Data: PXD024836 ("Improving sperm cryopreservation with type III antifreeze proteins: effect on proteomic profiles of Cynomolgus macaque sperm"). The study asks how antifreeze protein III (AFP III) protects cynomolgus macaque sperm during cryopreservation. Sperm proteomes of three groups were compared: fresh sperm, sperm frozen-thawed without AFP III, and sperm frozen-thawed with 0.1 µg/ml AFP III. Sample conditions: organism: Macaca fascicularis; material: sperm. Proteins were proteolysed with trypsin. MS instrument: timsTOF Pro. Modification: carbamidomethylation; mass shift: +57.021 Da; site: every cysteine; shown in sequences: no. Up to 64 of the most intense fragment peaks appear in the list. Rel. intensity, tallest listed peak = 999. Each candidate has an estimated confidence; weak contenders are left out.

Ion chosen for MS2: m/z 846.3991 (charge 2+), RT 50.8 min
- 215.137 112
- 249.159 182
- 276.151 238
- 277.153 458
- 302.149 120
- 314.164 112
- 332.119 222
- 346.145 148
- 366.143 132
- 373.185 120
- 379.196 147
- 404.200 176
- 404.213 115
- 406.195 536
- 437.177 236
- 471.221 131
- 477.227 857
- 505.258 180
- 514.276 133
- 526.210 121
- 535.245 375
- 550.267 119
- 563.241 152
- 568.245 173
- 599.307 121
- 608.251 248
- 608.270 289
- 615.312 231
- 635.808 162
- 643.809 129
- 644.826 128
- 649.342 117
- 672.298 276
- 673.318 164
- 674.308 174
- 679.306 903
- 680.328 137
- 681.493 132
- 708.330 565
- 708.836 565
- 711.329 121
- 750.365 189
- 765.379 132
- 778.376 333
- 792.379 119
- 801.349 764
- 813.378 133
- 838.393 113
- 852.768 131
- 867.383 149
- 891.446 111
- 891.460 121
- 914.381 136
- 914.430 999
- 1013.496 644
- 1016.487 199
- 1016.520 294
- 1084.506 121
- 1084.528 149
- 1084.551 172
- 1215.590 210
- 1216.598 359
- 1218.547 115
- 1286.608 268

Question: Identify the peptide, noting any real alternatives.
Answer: YLEAMAVIEHMQEK (99%)

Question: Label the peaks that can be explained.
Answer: 276.15 = y2, 404.21 = y3, 535.25 = y4, 672.30 = y5, 801.35 = y6, 914.43 = y7, 1013.50 = y8, 1084.55 = y9, 1215.59 = y10, 1286.61 = y11, 643.81 = y11++, 708.33 = y12++, 277.15 = b2, 406.20 = b3, 477.23 = b4, 608.27 = b5, 679.31 = b6, 778.38 = b7, 891.46 = b8, 708.84 = b12++, 635.81 = b11-H2O++, 249.16 = a2, 302.15 = int(MAV), 373.19 = int(AMAV)

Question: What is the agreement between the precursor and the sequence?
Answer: The calculated m/z comes out at 846.4102, for an error of -13.1 ppm.

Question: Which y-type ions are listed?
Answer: y2, y3, y4, y5, y6, y7, y8, y9, y10, y11 and y12.

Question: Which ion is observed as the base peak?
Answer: You are looking at y7 at m/z 914.430, which corresponds to the last 7 residues (IEHMQEK), charge 1+.